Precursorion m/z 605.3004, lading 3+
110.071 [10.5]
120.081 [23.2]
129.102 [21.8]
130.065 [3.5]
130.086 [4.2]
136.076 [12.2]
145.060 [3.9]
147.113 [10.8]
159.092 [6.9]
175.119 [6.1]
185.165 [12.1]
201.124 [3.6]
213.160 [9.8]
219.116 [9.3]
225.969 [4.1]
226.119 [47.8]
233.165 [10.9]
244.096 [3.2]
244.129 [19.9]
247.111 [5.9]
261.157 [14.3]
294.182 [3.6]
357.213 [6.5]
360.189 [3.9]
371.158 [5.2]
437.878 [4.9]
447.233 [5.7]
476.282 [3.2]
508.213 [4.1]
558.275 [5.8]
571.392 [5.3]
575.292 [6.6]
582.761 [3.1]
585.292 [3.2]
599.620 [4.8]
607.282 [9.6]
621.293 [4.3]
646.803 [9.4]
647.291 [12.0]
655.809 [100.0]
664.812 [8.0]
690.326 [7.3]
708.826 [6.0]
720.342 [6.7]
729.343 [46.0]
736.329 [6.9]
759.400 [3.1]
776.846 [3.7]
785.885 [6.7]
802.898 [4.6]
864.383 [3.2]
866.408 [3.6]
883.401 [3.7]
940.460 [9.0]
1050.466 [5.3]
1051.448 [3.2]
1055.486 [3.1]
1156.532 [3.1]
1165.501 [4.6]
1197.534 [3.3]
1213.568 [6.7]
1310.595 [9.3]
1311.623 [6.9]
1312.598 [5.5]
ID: GSVLFPGTDHIDQWNK [almost certain, 99%]
Modified residues: none; Chemical formula: C82H120N22O25; Calculated mass: 1812.8795 Da; Mass error: -0.1 ppm; Bond coverage: 13 of 15; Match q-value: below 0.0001; Measured neutral mass: 1812.879 Da
Annotated peaks:
- 110.071: imm. H
- 120.081: imm. F
- 129.102: y1-H2O
- 130.086: y1-NH3
- 145.060: b2
- 147.113: y1
- 159.092: imm. W
- 185.165: internal VL-CO
- 213.160: internal VL
- 226.119: b3-H2O
- 244.129: b3
- 261.157: y2
- 357.213: b4
- 371.158: internal PGTD
- 447.233: y3
- 508.213: internal PGTDH
- 575.292: y4
- 599.620: precursor-NH3+++
- 607.282: y10++
- 646.803: y11-H2O++
- 647.291: y11-NH3++
- 655.809: y11++
- 690.326: y5
- 720.342: y12-H2O++
- 729.343: y12++
- 759.400: b8
- 785.885: y13++
- 940.460: y7
- 1055.486: y8
- 1156.532: y9
- 1213.568: y10
- 1310.595: y11

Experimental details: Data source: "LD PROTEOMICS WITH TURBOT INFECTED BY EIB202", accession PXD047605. This one is from Scophthalmus maximus. Conditions of this sample: material: liver lipid droplets; time: 48 hours post-injection; treatment: PBS injection (control). The digest was prepared with trypsin. Acquisition details: instrument Q Exactive HF, fragmentation HCD.